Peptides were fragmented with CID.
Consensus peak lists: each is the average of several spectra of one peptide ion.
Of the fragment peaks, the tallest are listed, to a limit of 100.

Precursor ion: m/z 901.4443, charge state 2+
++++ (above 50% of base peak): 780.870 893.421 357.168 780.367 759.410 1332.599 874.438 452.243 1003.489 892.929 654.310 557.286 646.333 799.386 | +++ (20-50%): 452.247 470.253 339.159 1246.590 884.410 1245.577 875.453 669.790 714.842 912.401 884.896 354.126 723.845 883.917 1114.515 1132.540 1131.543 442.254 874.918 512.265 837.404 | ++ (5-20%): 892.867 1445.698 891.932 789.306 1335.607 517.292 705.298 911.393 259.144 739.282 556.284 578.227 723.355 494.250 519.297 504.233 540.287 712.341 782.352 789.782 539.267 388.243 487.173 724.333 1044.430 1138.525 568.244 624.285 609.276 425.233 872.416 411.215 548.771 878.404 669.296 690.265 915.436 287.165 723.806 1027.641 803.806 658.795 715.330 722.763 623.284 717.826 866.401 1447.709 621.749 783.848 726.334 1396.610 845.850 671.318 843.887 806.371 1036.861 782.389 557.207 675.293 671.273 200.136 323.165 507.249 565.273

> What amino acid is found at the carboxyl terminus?
Lysine, K.

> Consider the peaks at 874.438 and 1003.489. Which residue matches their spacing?
That is a gap of 129.051, so it matches glutamate (E) (residue mass 129.043).

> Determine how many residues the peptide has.
A total of 15 residues.

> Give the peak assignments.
{"b3-H2O": 339.16, "b3": 357.17, "y3": 388.24, "a4": 442.25, "b4-H2O": 452.25, "b4": 470.25, "NQED internal": 487.17, "y4": 517.29, "b5-H2O": 539.27, "b5": 557.29, "y10++": 623.28, "y5": 646.33, "b6-NH3": 654.31, "b6": 671.32, "y12-NH3++": 714.84, "y12++": 723.36, "y6": 759.41, "y13++": 780.37, "y13++ isotope": 780.87, "b7-NH3": 782.35, "b7": 799.39, "y7": 874.44, "y7 isotope": 875.45, "prec-NH3++": 892.93, "prec-NH3++ isotope": 893.42, "b8-NH3": 911.39, "y8": 1003.49, "y9-NH3": 1114.52, "y9": 1131.54, "y9 isotope": 1132.54, "b10-H2O": 1138.53, "y10": 1245.58, "y10 isotope": 1246.59, "y11": 1332.60, "b12-H2O": 1396.61, "y12": 1445.70}

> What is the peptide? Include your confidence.
EINLSNQEDLEELQK (confidence 0.99)

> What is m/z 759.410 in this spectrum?
That's y6 at m/z 759.410, in other words the last 6 residues (LEELQK), charge 1+.

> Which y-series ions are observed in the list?
y3, y4, y5, y6, y7, y8, y9, y10, y11, y12 and y13.